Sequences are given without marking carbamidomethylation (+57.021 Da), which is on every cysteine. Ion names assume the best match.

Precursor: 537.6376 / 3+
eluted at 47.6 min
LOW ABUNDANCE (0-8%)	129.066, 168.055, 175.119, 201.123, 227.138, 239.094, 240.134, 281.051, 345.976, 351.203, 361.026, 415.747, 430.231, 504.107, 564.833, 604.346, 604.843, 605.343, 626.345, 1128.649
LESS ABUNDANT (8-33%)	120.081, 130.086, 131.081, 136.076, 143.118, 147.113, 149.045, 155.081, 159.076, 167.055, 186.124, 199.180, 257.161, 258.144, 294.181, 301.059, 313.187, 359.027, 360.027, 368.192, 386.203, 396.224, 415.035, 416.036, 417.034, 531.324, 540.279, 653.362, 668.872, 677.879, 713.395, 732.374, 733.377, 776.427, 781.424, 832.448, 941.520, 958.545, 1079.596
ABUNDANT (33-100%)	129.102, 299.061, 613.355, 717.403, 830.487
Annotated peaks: 120.081 b3-H2O++, 129.066 b2+, 129.102 y1-H2O+, 130.086 y1-NH3+, 147.113 y1+, 155.081 internal PG, 186.124 internal GK, 240.134 b3-NH3+, 257.161 b3+, 258.144 y2-H2O+, 368.192 b4-H2O+, 386.203 b4+, 396.224 internal PGLQ, 415.747 y6++, 531.324 y4+, 540.279 b6+, 564.833 y9++, 604.346 y10-H2O++, 604.843 y10-NH3++, 605.343 y10-NH3++ M+1, 613.355 y10++, 653.362 b7+, 668.872 y11-H2O++, 677.879 y11++, 717.403 y5+, 781.424 b8+, 830.487 y6+, 941.520 y7-NH3+, 958.545 y7+, 1128.649 y9+
Top hit: AGKEPGLQIWRVEK 0.99
Formula: C73H119N21O20; Calculated mass: 1609.8940 Da; Precursor error: -1.9 ppm; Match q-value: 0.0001; Residues the ladder does not order: A1-G2, R11-E13

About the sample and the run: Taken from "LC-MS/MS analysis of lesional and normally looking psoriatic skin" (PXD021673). Species of origin: Homo sapiens. Sample conditions: material: healthy skin; clinical group: healthy volunteer. The peptides come from proteins digested with trypsin. Data were collected with HCD fragmentation on Q Exactive.